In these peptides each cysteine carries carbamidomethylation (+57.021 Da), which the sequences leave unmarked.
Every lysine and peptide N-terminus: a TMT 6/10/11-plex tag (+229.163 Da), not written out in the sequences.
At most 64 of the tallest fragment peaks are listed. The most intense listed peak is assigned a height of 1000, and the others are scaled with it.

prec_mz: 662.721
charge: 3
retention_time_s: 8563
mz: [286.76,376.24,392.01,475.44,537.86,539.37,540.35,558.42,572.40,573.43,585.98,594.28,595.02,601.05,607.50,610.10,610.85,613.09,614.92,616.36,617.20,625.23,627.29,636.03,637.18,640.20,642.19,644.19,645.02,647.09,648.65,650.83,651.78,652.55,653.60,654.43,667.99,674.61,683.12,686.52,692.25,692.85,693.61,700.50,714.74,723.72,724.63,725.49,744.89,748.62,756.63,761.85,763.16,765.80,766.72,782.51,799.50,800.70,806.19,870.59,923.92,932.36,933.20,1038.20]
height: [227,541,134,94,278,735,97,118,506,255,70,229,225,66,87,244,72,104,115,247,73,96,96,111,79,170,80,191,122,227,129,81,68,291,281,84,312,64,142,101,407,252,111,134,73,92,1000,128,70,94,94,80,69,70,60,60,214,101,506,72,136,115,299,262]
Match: VTQPNTFGLFLYK [0.99]
Modified residues: only the fixed ones
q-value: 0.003
Organism: Homo sapiens
Neutral mass: 1985.141 Da
Order taken from the database: V1-Q3, P4-T6, F7-G8
Assigned peaks:
y1: 376.24
y2: 539.37
y3: 652.55
y4: 799.50
b3: 558.42
b6: 870.59
b8²⁺: 537.86
b9²⁺: 594.28
b10²⁺: 667.99
b11²⁺: 724.63
b12²⁺: 806.19
y4-NH3: 782.51
y4 M+1: 800.70

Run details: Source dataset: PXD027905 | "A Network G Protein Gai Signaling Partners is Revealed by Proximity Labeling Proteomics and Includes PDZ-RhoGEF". The sample under study is from Homo sapiens. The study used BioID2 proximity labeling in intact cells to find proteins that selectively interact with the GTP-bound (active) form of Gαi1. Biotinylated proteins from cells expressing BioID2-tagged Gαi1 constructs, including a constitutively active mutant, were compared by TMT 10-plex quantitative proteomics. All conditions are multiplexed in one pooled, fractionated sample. Protein digestion was performed with trypsin. The mass spectrometer used was Orbitrap Fusion, with CID as the fragmentation method. Fragment tolerance: 0.5 m/z.